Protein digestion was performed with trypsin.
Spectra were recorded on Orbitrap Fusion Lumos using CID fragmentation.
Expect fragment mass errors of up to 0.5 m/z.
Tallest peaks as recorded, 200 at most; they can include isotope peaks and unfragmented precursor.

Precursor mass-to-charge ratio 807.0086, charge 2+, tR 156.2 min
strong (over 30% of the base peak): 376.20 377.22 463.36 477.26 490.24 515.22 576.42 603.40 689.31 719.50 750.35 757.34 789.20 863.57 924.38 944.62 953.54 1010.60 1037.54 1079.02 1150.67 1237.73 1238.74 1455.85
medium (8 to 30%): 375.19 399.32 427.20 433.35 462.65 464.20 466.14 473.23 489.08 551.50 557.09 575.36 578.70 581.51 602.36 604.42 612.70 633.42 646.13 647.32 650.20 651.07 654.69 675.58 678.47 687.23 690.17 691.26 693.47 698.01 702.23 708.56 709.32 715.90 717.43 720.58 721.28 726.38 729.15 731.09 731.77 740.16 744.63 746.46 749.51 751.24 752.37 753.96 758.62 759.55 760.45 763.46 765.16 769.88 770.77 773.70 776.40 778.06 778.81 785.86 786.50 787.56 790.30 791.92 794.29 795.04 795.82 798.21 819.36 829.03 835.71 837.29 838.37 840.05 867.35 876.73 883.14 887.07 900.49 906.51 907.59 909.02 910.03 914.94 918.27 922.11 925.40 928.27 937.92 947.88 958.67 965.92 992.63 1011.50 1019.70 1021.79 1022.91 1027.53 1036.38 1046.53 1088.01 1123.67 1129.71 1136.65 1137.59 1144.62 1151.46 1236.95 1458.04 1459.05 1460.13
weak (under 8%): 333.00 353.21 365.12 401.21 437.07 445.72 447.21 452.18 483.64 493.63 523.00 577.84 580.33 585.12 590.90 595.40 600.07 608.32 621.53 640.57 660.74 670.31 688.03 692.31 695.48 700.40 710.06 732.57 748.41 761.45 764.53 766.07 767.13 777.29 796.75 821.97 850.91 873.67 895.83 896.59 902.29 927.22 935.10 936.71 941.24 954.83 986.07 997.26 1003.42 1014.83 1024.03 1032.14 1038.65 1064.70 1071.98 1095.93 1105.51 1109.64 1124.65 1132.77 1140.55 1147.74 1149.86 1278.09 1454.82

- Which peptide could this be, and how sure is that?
    [TMT6plex]-FLLFSSLVTK[TMT6plex] | 99%

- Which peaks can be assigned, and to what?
  376.20 [y1], 477.26 [y2], 490.24 [b2], 575.36 [a3], 576.42 [y3], 603.40 [b3], 604.42 [b3 13C], 689.31 [y4], 690.17 [y4 13C], 750.35 [b4], 751.24 [b4 13C], 776.40 [y5], 777.29 [y5 13C], 798.21 [parent-H2O²⁺], 863.57 [y6], 906.51 [b6-H2O], 924.38 [b6], 925.40 [b6 13C], 1010.60 [y7], 1011.50 [y7 13C], 1037.54 [b7], 1038.65 [b7 13C], 1123.67 [y8], 1124.65 [y8 13C], 1136.65 [b8], 1137.59 [b8 13C], 1237.73 [b9], 1238.74 [b9 13C]

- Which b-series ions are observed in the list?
  b2, b3, b4, b6, b7, b8 and b9.